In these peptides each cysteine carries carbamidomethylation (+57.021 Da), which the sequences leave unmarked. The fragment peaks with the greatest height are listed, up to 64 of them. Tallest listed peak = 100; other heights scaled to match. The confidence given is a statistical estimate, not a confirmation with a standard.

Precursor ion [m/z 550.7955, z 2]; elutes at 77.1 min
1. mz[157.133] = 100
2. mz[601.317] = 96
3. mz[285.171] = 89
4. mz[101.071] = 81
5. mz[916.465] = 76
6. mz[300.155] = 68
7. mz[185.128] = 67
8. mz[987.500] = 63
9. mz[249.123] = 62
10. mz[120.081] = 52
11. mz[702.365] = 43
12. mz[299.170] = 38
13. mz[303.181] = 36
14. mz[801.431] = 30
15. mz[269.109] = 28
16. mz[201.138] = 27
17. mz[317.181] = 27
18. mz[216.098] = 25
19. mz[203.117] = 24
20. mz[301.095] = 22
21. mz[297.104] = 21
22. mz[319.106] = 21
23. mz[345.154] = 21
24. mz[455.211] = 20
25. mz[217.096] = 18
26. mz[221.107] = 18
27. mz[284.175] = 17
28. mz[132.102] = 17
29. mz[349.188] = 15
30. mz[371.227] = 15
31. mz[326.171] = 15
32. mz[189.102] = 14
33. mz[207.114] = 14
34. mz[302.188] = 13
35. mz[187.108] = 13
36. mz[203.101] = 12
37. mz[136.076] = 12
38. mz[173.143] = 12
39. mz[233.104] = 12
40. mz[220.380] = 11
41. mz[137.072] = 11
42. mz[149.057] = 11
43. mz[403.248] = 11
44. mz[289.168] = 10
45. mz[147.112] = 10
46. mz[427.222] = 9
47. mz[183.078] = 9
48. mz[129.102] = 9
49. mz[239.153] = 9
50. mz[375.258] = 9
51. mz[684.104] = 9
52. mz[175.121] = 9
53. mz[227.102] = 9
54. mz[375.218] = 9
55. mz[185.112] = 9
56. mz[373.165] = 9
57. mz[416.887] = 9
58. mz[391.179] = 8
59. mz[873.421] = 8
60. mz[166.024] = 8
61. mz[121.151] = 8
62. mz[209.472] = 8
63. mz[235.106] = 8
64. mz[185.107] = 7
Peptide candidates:
- IADVTPEVEK [99%]
Molecular formula: C48H81N11O18; Theoretical neutral mass: 1099.5761 Da; Error: +0.3 ppm; Share of listed intensity explained: 38%; Cleavages seen: 7 of 9; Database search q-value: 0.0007; Organism: Physcomitrium patens; Stretches of unproven order: P6-E7, V8-E9
Interpreted peaks: 147.112 y1 +K | 375.218 y3 +VE | 601.317 y5 +PE | 702.365 y6 +T | 801.431 y7 +V | 916.465 y8 +D | 987.500 y9 +A | 185.128 b2 +IA | 300.155 b3 +D | 129.102 y1-H2O | 157.133 a2 | 326.171 int. PEV | 455.211 int. PEVE

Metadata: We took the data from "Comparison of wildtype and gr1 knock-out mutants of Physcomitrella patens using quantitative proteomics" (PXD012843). This one is from Physcomitrium patens. Sample conditions: material: protonema; treatment: low light; mixed genotypes: wild type background (plastid roGFP2 sensor line) and gr1 knockout. The peptides result from digestion with trypsin. The peptide ions were fragmented by HCD; the mass spectrometer was Q Exactive.